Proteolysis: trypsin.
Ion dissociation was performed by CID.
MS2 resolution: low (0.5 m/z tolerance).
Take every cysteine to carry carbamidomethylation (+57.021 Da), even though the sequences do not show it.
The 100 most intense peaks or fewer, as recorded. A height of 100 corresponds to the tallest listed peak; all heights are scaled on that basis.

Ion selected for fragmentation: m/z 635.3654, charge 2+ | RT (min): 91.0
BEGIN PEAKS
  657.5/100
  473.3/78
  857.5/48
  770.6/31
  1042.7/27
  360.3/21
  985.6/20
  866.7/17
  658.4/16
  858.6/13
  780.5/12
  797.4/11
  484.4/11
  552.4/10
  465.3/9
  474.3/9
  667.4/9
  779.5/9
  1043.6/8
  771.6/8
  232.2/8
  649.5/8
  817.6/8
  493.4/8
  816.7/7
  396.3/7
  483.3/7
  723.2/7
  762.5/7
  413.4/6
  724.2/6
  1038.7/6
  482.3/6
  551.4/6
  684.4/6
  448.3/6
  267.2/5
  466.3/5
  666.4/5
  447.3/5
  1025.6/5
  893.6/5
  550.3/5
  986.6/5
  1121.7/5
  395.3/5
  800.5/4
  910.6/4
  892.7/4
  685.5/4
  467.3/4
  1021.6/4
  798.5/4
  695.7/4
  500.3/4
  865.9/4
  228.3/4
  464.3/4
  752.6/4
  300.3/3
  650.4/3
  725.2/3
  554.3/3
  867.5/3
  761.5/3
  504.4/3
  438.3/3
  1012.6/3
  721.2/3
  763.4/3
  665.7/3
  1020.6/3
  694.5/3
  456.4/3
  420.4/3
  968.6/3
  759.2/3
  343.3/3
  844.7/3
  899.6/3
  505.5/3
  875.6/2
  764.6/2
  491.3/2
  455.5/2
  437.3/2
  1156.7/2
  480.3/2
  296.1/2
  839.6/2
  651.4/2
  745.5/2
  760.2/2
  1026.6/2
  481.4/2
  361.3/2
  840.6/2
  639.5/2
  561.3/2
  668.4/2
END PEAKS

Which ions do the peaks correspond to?
y2 +GR = 232.2, y3 +Q = 360.3, y4 +L = 473.3, y6 +AI = 657.5, y7 +I = 770.6, y8 +S = 857.5, y9 +Q = 985.6, y10 +G = 1042.7, y11 +N = 1156.7, b2 +IN = 228.3, b5 +GQS = 500.3, b7 +IA = 684.4, b8 +I = 797.4, b9 +L = 910.6, b10 +Q = 1038.7, y8-H2O = 839.6, y9-NH3 = 968.6, y9-H2O(2+) = 484.4, y10-NH3 = 1025.6, b3-H2O = 267.2, b4-H2O = 395.3, b4-NH3 = 396.3, b5-H2O = 482.3, b5-NH3 = 483.3, b7-H2O = 666.4, b7-NH3 = 667.4, b8-H2O = 779.5, b8-NH3 = 780.5, b9-NH3 = 893.6, b10-H2O = 1020.6, b10-NH3 = 1021.6, y3 13C = 361.3, y4 13C = 474.3, y6 13C = 658.4, b7-NH3 13C = 668.4, y7 13C = 771.6, b8 13C = 798.5, y8 13C = 858.6, y9 13C = 986.6, y10-NH3 13C = 1026.6, y10 13C = 1043.6

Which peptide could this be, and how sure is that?
INGQSIAILQGR [confident, 99%]

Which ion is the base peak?
That peak, m/z 657.5, is y6: the last 6 residues (AILQGR), charge 1+.

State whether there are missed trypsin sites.
Missed sites: 0.

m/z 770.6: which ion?
Ion: y7. m/z: 770.6. Corresponds to the last 7 residues (IAILQGR), charge 1+.

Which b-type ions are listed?
b2, b5, b7, b8, b9 and b10.